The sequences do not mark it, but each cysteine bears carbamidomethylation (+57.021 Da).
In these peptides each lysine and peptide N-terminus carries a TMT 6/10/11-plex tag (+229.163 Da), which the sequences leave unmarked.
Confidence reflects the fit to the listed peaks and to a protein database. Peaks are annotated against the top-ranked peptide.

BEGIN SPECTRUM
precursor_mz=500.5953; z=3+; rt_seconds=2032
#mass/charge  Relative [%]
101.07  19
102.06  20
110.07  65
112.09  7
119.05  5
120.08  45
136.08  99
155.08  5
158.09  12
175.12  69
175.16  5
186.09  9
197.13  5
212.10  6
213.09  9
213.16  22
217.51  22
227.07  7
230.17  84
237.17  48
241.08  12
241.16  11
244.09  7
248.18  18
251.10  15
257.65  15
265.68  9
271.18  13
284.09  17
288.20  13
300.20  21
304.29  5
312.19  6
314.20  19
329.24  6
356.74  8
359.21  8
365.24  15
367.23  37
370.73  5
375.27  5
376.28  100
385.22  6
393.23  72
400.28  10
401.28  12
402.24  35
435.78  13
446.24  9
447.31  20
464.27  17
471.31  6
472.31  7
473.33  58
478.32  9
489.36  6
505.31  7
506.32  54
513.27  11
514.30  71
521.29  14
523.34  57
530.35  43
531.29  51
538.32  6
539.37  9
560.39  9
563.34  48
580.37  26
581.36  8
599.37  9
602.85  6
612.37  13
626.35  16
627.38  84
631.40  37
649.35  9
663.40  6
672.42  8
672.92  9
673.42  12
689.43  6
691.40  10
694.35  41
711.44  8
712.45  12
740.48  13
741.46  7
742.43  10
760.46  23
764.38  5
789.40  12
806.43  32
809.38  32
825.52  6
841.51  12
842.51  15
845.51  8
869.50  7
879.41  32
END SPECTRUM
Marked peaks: 136.08 -> Imm-Y; 230.17 -> cleaved tag; 393.23 -> b1; 175.12 -> y1; 506.32 -> b2; 531.29 -> y4; 563.34 -> b3; 694.35 -> y5; 402.24 -> y3; 806.43 -> b5; 809.38 -> y6; 102.06 -> Imm-E; 101.07 -> Imm-Q; 365.24 -> a1; 288.20 -> y2; 271.18 -> y2-NH3; 789.40 -> b5-NH3; 158.09 -> y1-NH3; 691.40 -> b4; 478.32 -> a2; 112.09 -> Imm-R-NH3; 385.22 -> y3-NH3
Sequences that fit:
1) YLGQDYENLR - 0.99
Modified residues: only the fixed ones | Formula: C64[13C]4H103N16[15N]O21 | Protein's organism: Rattus norvegicus | Neutral mass: 1498.764 Da

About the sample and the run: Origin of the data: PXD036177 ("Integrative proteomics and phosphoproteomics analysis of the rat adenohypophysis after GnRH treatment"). The sample is from Rattus norvegicus. The sample: material: adenohypophysis; multiplexed conditions: negative control and GnRH (gonadorelin) treated. The enzyme used for digestion was trypsin. Setup: Q Exactive HF, HCD.